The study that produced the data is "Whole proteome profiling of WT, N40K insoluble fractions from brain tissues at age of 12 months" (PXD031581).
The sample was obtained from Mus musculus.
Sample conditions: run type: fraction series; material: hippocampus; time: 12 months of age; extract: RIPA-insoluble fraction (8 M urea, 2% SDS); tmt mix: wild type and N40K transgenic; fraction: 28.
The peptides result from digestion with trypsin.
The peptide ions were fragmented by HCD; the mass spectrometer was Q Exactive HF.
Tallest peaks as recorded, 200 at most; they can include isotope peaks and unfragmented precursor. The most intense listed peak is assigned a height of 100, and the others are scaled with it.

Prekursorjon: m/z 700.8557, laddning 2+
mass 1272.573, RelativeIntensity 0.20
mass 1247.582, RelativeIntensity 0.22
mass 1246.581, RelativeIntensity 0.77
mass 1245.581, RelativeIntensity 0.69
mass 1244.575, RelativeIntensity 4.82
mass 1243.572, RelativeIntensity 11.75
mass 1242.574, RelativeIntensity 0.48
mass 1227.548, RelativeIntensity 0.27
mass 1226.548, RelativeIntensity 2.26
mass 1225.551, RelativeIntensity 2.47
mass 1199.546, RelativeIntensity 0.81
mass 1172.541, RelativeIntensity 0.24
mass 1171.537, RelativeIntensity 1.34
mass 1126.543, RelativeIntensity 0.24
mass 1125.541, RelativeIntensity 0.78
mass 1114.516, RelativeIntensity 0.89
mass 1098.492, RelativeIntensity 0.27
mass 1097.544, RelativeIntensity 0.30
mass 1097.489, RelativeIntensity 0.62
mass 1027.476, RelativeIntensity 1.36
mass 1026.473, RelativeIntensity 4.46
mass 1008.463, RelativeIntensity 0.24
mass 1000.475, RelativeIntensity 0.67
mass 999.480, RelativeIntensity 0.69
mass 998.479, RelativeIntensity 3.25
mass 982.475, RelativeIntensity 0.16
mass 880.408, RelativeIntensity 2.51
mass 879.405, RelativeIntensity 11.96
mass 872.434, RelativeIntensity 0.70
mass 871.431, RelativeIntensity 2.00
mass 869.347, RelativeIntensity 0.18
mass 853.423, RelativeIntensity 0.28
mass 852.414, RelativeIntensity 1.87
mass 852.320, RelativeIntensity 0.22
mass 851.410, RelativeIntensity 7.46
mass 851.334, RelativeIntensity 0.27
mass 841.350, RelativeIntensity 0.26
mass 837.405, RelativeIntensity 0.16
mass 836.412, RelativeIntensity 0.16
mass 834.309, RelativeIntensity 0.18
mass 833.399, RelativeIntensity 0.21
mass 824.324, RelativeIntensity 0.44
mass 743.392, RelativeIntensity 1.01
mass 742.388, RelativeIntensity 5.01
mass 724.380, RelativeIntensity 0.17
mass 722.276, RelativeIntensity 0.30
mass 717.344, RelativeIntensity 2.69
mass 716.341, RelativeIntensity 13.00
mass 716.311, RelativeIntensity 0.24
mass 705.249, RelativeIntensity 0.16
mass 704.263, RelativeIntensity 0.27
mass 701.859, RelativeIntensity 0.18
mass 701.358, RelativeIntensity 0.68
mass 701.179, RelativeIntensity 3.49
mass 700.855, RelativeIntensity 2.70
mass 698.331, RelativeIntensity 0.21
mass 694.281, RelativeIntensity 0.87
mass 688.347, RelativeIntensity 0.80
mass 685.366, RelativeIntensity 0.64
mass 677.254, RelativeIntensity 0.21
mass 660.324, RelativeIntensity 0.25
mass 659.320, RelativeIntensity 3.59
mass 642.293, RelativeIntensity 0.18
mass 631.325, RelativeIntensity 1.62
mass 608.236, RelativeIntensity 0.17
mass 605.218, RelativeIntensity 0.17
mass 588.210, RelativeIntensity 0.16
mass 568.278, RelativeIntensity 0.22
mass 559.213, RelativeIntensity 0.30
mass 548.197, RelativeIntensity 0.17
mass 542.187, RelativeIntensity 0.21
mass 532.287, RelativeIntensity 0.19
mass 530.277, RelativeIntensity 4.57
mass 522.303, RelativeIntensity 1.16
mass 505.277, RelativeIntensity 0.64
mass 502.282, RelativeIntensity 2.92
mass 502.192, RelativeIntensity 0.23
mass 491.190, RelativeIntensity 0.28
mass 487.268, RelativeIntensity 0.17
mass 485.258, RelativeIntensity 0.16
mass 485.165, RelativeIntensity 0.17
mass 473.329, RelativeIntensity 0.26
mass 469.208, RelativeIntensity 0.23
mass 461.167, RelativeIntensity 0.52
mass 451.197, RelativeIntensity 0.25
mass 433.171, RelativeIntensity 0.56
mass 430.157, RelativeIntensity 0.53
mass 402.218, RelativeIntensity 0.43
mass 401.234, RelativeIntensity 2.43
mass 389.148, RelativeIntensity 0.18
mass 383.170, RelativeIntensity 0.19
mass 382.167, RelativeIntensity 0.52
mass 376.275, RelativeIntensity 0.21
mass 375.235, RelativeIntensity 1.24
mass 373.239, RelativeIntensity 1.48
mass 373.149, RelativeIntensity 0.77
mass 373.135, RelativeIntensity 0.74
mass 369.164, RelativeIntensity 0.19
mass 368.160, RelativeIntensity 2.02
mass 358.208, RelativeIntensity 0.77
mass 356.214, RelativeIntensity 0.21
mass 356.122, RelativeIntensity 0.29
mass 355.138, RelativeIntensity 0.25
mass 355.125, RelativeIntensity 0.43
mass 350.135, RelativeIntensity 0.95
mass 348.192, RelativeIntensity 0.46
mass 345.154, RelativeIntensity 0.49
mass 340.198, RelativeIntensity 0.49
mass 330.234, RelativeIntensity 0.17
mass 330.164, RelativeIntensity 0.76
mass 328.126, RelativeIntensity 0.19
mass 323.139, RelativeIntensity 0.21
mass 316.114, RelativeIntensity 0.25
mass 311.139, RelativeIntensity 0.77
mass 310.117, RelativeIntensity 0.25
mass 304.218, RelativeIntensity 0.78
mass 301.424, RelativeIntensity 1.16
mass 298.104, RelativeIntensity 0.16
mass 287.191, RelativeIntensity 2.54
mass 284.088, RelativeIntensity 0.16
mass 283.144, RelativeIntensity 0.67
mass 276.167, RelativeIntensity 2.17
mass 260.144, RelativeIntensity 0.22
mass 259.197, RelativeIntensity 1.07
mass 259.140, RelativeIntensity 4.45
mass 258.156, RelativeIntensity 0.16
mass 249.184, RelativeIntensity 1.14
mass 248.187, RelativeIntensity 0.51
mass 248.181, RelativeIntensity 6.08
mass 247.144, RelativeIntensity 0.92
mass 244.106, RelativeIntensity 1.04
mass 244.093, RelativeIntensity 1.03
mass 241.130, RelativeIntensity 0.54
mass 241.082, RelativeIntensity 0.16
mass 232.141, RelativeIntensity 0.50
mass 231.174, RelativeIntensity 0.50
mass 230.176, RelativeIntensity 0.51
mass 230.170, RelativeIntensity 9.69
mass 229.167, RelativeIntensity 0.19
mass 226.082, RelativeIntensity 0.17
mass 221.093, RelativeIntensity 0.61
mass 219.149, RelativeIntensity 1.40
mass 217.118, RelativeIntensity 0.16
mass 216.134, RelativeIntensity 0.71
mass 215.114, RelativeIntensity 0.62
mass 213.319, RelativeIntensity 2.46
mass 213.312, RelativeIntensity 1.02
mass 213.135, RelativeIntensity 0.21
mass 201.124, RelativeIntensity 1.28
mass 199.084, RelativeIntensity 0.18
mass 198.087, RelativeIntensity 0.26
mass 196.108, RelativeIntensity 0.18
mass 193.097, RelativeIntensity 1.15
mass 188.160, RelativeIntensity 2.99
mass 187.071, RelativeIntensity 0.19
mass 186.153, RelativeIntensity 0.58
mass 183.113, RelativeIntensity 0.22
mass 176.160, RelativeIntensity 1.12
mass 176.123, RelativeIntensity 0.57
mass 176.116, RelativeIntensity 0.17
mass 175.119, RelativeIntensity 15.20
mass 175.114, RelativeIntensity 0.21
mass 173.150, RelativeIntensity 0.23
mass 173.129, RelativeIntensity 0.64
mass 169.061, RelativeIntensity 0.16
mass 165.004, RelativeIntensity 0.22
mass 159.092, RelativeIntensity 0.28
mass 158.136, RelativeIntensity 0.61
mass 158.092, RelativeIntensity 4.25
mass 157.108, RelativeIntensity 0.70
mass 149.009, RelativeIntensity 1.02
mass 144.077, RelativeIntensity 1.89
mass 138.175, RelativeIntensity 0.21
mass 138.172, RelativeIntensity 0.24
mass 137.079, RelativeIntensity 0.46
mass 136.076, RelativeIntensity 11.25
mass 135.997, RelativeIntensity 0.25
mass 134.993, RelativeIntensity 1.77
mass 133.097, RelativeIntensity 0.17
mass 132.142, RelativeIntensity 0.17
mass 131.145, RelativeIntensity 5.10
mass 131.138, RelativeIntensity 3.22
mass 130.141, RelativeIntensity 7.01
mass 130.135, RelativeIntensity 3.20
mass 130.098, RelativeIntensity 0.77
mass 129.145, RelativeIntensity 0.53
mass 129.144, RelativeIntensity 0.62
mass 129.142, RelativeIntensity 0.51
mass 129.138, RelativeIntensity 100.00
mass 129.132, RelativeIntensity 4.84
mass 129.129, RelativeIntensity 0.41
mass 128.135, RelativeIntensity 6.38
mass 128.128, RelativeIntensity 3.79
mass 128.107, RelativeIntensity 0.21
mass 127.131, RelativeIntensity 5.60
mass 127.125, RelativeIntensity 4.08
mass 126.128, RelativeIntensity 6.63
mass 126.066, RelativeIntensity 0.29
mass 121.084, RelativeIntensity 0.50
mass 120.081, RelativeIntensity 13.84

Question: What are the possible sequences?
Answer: [TMT6plex]-GNEEGYFVTR
Confidence in the match: secure, 99%
Other possibilities: -

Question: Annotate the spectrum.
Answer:
* 175.119 = y1
* 276.167 = y2
* 375.235 = y3
* 522.303 = y4
* 685.366 = y5
* 742.388 = y6
* 871.431 = y7
* 1114.516 = y9
* 287.191 = b1
* 401.234 = b2
* 530.277 = b3
* 659.320 = b4
* 716.341 = b5
* 879.405 = b6
* 1026.473 = b7
* 1125.541 = b8
* 157.108 = y1-H2O
* 158.092 = y1-NH3
* 258.156 = y2-H2O
* 259.140 = y2-NH3
* 358.208 = y3-NH3
* 505.277 = y4-NH3
* 724.380 = y6-H2O
* 1097.489 = y9-NH3
* 642.293 = b4-NH3
* 698.331 = b5-H2O
* 1008.463 = b7-H2O
* 259.197 = a1
* 373.239 = a2
* 502.282 = a3
* 631.325 = a4
* 688.347 = a5
* 851.410 = a6
* 998.479 = a7
* 1097.544 = a8
* 700.855 = precursor^2
* 169.061 = int(EG-H2O)
* 173.129 = int(VT-CO)
* 183.113 = int(VT-H2O)
* 187.071 = int(EG)
* 193.097 = int(GY-CO)
* 201.124 = int(VT)
* 219.149 = int(FV-CO)
* 221.093 = int(GY)
* 226.082 = int(NE-H2O)
* 244.093 = int(NE)
* 247.144 = int(FV)
* 283.144 = int(YF-CO)
* 298.104 = int(EEG-H2O)
* 311.139 = int(YF)
* 316.114 = int(EEG)
* 348.192 = int(FVT)
* 350.135 = int(EGY)
* 355.125 = int(NEE-H2O)
* 368.160 = int(GYF)
* 373.135 = int(NEE)
* 430.157 = int(NEEG)
* 120.081 = immonium F
* 136.076 = immonium Y
* 230.170 = intact tag
* 126.128 = tag reporter
* 127.125 = tag reporter
* 127.131 = tag reporter
* 128.128 = tag reporter
* 128.135 = tag reporter
* 129.129 = tag reporter
* 129.132 = tag reporter
* 129.138 = tag reporter
* 129.142 = tag reporter
* 129.144 = tag reporter
* 129.145 = tag reporter
* 130.135 = tag reporter
* 130.141 = tag reporter
* 131.138 = tag reporter
* 131.145 = tag reporter
* 121.084 = immonium F M+1
* 132.142 = tag reporter M+1
* 137.079 = immonium Y M+1
* 176.123 = y1 M+1
* 231.174 = intact tag M+1
* 260.144 = y2-NH3 M+1
* 369.164 = int(GYF) M+1
* 660.324 = b4 M+1
* 701.358 = precursor^2 M+1
* 701.859 = precursor^2 M+2
* 717.344 = b5 M+1
* 743.392 = y6 M+1
* 852.414 = a6 M+1
* 853.423 = a6 M+2
* 872.434 = y7 M+1
* 880.408 = b6 M+1
* 999.480 = a7 M+1
* 1000.475 = a7 M+2
* 1027.476 = b7 M+1
* 1098.492 = y9-NH3 M+1
* 1126.543 = b8 M+1

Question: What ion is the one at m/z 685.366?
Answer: Ion: y5. m/z: 685.366. Corresponds to the last 5 residues (YFVTR), charge 1+.

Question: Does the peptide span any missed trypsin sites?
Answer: None present.

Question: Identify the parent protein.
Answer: Fibulin-2 (Fbln2, P37889), residues 1161 to 1170.

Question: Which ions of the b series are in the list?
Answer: b1, b2, b3, b4, b5, b6, b7 and b8.